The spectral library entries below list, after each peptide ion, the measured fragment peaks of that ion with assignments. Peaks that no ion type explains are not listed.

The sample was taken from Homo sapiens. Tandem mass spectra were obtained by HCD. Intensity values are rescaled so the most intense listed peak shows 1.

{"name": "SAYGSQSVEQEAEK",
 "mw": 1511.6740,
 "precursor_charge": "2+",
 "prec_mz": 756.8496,
 "moz": [136.0776,919.4570,1191.5618,733.3451,832.4141,1047.5115,1134.5385,131.0834,159.0785,1030.4867,476.2424,347.1972,604.2997,304.1331,586.2932,221.0938,147.1141],
 "intensity": [1.00,0.66,0.46,0.39,0.27,0.26,0.15,0.11,0.10,0.10,0.09,0.09,0.08,0.08,0.08,0.08,0.07],
 "label": ["immonium Y","y8","y11","y6","y7","y9","y10","a2","b2","y9-NH3","y4","y3","y5","b3-H2O","y5-H2O","int. YG","y1"]}
Assignment confidence: secure, 99%